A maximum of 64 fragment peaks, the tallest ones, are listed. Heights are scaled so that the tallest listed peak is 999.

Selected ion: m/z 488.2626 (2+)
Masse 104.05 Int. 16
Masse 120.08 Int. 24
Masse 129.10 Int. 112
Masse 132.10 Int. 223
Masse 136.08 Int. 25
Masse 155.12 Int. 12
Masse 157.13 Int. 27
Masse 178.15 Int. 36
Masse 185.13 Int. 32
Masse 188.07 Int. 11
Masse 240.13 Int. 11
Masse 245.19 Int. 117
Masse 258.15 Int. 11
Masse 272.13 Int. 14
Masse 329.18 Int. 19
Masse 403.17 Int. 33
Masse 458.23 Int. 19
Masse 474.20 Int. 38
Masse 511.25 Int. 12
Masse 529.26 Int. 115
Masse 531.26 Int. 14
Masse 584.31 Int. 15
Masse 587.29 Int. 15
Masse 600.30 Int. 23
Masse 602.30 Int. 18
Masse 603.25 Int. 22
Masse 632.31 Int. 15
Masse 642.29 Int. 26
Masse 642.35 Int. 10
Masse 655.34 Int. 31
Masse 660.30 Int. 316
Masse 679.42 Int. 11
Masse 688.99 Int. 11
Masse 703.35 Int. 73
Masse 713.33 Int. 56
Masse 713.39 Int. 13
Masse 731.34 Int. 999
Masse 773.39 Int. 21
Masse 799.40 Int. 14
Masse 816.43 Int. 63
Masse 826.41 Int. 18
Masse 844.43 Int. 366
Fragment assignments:
b7 731.34
b8 844.43
b6 660.30
y1 132.10
y2 245.19
b5 529.26
a7 703.35
a8 816.43
b7-H2O 713.33
int. AEAM 403.17
int. AL 185.13
int. AL-CO 157.13
b6-H2O 642.29
b3 329.18
b4 458.23
b8-H2O 826.41
imm(M) 104.05
a6 632.31
int. AEA 272.13
b5-H2O 511.25
b2-H2O 240.13
b2 258.15
Candidates, best first:
#1 KEAEAMALL, very high, 99%
Mods: none
Elemental formula: C42H74N10O14S
Error: -0.0 ppm
Intensity explained: 84%
Cleavages seen: 7 of 8
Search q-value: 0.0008
Protein match: Alpha-soluble NSF attachment protein (NAPA, P54920)
Species: Homo sapiens
Measured neutral mass: 974.511 Da
Order not fixed by the main ion series: K1-E2

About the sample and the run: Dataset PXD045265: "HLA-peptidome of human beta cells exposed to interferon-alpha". Material from Homo sapiens was analysed. Sample conditions: strain: ECN90 beta-cell line; material: pancreatic beta cells; treatment: interferon-alpha; fraction: even HPLC fractions pool. A protease was not used on the sample before the peptides were measured. The peptides were measured on Q Exactive HF.